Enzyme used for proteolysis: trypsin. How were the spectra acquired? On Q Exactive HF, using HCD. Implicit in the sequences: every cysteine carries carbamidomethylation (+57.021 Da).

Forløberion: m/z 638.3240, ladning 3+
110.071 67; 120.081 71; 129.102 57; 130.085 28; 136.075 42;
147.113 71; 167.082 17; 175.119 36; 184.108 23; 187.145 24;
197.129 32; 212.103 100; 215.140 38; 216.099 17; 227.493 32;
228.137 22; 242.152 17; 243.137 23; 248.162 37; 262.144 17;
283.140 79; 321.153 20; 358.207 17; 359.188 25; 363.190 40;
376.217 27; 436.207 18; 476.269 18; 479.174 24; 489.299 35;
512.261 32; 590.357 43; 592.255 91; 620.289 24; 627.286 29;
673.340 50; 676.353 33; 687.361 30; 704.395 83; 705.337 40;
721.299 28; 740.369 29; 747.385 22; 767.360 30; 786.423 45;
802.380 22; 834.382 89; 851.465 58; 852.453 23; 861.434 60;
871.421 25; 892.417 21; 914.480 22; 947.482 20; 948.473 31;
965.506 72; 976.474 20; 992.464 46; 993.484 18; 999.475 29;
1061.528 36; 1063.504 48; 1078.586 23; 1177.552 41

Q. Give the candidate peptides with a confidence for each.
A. RPFSQGLQQMIDHEAR, 99%

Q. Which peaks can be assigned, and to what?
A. 120.081 -> imm(F); 110.071 -> imm(H); 673.340 -> b6; 786.423 -> b7; 175.119 -> y1; 512.261 -> y4; 740.369 -> y6; 627.286 -> y5; 999.475 -> y8; 871.421 -> y7; 914.480 -> b8; 436.207 -> y7++

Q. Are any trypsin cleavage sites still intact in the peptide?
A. There are none.